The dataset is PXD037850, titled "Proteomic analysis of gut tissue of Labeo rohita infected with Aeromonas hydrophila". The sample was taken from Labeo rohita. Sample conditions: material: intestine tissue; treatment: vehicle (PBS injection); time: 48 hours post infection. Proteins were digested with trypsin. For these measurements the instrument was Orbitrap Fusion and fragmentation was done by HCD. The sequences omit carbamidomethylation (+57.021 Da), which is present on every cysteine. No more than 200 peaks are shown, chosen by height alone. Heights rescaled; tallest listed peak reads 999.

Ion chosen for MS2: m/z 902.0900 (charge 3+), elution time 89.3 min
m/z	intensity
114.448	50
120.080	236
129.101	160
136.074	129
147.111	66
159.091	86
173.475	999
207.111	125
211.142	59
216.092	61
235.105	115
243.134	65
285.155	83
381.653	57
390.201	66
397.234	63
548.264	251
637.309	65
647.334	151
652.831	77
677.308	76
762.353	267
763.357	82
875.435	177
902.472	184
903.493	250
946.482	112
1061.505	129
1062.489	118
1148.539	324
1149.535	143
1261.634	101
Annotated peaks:
120.080 F immonium
129.101 y1-18
136.074 Y immonium
147.111 y1
207.111 a2
235.105 b2
285.155 int(GVGA)
390.201 y3
548.264 y5
647.334 y6
762.353 y7
763.357 y7 iso1
875.435 y8
946.482 y9
1061.505 y10
1062.489 y22-17^2
1148.539 y11
1149.535 y11 iso1
1261.634 y12
Sequence: SFSAGGGVGAGYGGGFNLSDAIDVSANEK (prob. 0.90)
PTMs: none; Molecular formula: C116H174N32O43; Calculated monoisotopic mass: 2703.2413 Da; Precursor error: +2.6 ppm; Share of listed intensity explained: 58%; Cleavages seen: 11 of 28; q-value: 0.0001; Source protein: Type I cytoskeletal 13-like protein (ROHU_035635, A0A498LA53); Location: 54-82; Organism: Labeo rohita; Neutral mass: 2703.248 Da; Order taken from the database: S1-F2, S3-N17, S25-A26, N27-E28